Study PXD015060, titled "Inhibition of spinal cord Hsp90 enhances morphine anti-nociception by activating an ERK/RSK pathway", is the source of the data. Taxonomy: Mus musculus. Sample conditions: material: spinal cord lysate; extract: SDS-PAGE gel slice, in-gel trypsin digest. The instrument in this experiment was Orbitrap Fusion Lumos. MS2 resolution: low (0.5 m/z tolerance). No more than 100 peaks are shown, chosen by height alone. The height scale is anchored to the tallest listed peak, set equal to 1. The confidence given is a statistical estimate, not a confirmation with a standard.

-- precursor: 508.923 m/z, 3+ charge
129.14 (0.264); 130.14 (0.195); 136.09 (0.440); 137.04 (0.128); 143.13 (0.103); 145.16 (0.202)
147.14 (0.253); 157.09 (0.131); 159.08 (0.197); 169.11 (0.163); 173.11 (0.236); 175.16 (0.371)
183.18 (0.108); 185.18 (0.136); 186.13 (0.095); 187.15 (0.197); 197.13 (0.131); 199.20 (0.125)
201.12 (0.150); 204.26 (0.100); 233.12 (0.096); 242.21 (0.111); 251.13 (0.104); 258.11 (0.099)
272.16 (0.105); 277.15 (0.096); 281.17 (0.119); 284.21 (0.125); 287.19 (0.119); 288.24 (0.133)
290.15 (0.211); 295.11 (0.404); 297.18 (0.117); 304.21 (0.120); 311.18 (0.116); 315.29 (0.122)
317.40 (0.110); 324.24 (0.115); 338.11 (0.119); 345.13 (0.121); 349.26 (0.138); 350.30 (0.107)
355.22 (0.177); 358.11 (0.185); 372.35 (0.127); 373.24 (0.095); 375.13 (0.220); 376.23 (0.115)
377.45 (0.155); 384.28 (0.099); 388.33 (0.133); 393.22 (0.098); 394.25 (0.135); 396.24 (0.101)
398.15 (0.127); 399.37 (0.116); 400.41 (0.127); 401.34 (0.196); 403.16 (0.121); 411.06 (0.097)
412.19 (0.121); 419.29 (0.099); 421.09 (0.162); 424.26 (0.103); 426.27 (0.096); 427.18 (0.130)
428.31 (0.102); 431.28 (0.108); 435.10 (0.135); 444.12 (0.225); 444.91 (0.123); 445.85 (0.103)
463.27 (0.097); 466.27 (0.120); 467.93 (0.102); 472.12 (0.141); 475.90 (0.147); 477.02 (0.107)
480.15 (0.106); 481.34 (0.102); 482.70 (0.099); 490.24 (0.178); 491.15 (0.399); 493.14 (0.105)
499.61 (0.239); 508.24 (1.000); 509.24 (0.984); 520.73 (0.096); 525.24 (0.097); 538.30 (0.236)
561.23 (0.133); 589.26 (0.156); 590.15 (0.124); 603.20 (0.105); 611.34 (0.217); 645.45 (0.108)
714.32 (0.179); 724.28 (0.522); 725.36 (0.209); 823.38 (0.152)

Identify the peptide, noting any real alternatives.
AAM[Oxidation]IWIVGEYAER (confidence 99%)

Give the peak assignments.
724.28 is y6 | 136.09 is imm Y | 175.16 is y1 | 538.30 is y4 | 375.13 is y3 | 611.34 is b11(2+) | 290.15 is b3 | 725.36 is y6 isotope | 159.08 is imm W | 401.34 is b7(2+) | 589.26 is b5 | 823.38 is y7 | 157.09 is y1-H2O | 412.19 is y7(2+) | 304.21 is y2 | 287.19 is y2-NH3 | 272.16 is b3-H2O | 143.13 is b2